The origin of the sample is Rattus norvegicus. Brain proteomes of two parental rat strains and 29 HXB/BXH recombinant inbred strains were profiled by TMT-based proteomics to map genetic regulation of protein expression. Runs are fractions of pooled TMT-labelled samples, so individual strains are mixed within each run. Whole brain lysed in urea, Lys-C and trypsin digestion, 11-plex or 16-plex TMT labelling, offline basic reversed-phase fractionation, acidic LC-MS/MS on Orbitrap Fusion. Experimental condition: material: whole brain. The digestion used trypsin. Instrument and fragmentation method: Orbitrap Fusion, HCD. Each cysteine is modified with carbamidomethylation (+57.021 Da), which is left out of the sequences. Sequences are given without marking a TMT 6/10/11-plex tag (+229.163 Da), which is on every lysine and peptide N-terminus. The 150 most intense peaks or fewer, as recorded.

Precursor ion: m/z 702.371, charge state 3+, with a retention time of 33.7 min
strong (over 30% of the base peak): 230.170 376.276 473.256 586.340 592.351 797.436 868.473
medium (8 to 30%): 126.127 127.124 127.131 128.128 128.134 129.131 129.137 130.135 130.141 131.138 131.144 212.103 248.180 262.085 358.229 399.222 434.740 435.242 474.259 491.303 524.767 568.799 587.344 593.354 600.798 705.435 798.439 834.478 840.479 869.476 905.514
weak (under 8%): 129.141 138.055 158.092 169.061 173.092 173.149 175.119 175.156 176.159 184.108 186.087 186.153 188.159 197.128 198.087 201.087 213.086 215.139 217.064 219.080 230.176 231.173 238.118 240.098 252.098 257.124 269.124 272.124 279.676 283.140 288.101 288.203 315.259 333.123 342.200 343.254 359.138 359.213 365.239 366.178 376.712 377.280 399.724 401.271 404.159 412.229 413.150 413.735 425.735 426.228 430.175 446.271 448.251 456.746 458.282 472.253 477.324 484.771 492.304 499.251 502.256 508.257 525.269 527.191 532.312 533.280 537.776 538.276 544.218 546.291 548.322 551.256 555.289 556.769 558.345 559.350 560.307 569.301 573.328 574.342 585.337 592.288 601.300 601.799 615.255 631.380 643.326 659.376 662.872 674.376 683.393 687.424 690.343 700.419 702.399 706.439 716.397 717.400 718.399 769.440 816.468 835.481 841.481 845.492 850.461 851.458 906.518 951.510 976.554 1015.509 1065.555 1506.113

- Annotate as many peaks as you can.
  376.276 y1 +K; 491.303 y2 +D; 592.351 y3 +T; 705.435 y4 +I; 834.478 y5 +E; 905.514 y6 +A; 976.554 y7 +A; 358.229 b1 +Q; 473.256 b2 +D; 586.340 b3 +L; 683.393 b4 +P; 797.436 b5 +N; 868.473 b6 +A; 1015.509 b7 +M[Oxidation]; 574.342 y3-H2O; 687.424 y4-H2O; 816.468 y5-H2O; 850.461 b6-H2O; 951.510 b7-CH4SO; 1065.555 b8-CH4SO; 558.345 a3; 769.440 a5; 840.479 a6; 158.092 int. NA-CO; 173.092 int. AE-CO; 184.108 int. PN-CO; 186.087 int. NA; 197.128 int. IT-H2O; 201.087 int. AE; 212.103 int. PN; 215.139 int. IT; 219.080 int. AM[Oxidation]; 257.124 int. NAA; 262.085 int. M[Oxidation]N; 272.124 int. AAE; 283.140 int. PNA; 333.123 int. NAM[Oxidation]; 404.159 int. AM[Oxidation]NA; 430.175 int. PNAM[Oxidation]; 544.218 int. PNAM[Oxidation]N; 615.255 int. PNAM[Oxidation]NA; 230.170 intact tag; 126.127 reporter; 127.124 reporter; 127.131 reporter; 128.128 reporter; 128.134 reporter; 129.131 reporter; 129.137 reporter; 129.141 reporter; 130.135 reporter; 130.141 reporter; 131.138 reporter; 131.144 reporter; 231.173 intact tag isotope; 377.280 y1 isotope; 474.259 b2 isotope; 492.304 y2 isotope; 559.350 a3 isotope; 587.344 b3 isotope; 593.354 y3 isotope; 706.439 y4 isotope; 798.439 b5 isotope; 835.481 y5 isotope; 841.481 a6 isotope; 851.458 b6-H2O isotope; 869.476 b6 isotope; 906.518 y6 isotope

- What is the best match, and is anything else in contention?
  * QDLPNAM[Oxidation]NAAEITDK [99%]

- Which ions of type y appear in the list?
  y1, y2, y3, y4, y5, y6 and y7.

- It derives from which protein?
  ADP-ribosylation factor 1 (Arf1, P84079), residues 128 to 142 (other genes whose proteins hold it: 2).

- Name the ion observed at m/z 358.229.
  m/z 358.229 is labelled b1, which refers to the first residue (Q), charge 1+.